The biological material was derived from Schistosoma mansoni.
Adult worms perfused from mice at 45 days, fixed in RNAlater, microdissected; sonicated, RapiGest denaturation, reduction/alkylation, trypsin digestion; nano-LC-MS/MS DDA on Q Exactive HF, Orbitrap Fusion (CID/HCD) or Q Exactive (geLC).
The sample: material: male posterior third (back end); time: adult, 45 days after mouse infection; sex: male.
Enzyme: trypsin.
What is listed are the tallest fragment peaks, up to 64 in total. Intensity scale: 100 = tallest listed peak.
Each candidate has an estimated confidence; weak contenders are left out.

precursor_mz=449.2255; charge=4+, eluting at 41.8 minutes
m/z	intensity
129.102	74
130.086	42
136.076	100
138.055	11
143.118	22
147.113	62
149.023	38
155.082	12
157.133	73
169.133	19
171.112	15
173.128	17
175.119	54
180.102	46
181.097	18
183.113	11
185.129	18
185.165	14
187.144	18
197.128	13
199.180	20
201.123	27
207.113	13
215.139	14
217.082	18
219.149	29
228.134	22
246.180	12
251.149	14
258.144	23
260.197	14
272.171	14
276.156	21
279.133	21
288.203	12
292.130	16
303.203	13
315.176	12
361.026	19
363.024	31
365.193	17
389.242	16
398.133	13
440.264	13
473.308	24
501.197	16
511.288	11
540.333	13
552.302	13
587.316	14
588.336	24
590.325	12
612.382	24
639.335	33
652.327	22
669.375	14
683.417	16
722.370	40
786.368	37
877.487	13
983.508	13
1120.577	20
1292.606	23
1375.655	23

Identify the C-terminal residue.
K, lysine.

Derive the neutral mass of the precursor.
Applying (m/z − 1.00728) × 4 yields 1792.873 Da.

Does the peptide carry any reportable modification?
Yes, oxidation on M5 and carbamidomethylation on C10.

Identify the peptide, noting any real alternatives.
AIVAM(+15.99)GDHNC(+57.02)HVGLGVK
ID confidence: very strong
Runners-up: none in contention

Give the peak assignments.
129.102 (y1-H2O); 130.086 (y1-NH3); 147.113 (y1); 157.133 (a2); 185.129 (b2); 246.180 (y2); 303.203 (y3); 473.308 (y5); 983.508 (y9); 1120.577 (y10); 1292.606 (y12); 1375.655 (y13-CH4SO)

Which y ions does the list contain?
y1, y2, y3, y5, y9, y10 and y12.

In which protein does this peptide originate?
Small ribosomal subunit protein uS5 (G4VH46), residues 107 to 123.

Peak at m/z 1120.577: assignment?
The ion at m/z 1120.577 is y10, corresponding to the last 10 residues (HNCHVGLGVK), charge 1+.